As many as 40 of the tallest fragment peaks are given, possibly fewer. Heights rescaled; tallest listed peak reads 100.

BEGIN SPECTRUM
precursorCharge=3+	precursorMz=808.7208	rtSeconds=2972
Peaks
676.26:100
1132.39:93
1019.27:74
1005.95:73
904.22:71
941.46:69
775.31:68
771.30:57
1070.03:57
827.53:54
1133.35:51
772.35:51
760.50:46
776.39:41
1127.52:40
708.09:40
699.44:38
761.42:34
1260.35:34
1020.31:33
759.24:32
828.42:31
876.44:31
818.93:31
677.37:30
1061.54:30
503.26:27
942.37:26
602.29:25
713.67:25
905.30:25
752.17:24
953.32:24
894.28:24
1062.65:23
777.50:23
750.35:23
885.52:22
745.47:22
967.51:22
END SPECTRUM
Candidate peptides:
  [Carbamidomethyl]-IDKELDAANHQLDEVGEEVSR, 60%
  ID[Carbamidomethyl]KELDAANHQLDEVGEEVSR, 20%
Assignments, assuming the first: [(676.26, "y6"), (1132.39, "y10"), (1019.27, "y9"), (1005.95, "y18²⁺"), (904.22, "y8"), (941.46, "y17²⁺"), (775.31, "y7"), (771.30, "b6"), (1070.03, "y19²⁺"), (827.53, "y15²⁺"), (1133.35, "y10 iso1"), (776.39, "y7 iso1"), (1127.52, "y20²⁺"), (699.44, "y12²⁺"), (1260.35, "y11"), (1020.31, "y9 iso1"), (677.37, "y6 iso1"), (713.67, "y19³⁺"), (905.30, "y8 iso1"), (894.28, "b16-H2O²⁺")]

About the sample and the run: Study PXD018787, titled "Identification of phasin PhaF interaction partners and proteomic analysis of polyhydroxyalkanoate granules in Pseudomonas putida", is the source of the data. organism=Pseudomonas putida KT2440. Sample details: strain: KT2440; material: soluble cell lysate, Ni-Sepharose eluate; treatment: His6-PhaF bait pull-down; medium: M63 nitrogen-limited minimal medium with 15 mM sodium octanoate; time: 24 hours; extract: Ni-Sepharose affinity elution. Peptides were produced with trypsin as the protease. Peptides were fragmented with CID and the spectra were recorded on LTQ Orbitrap Velos. Fragment tolerance: 0.5 m/z.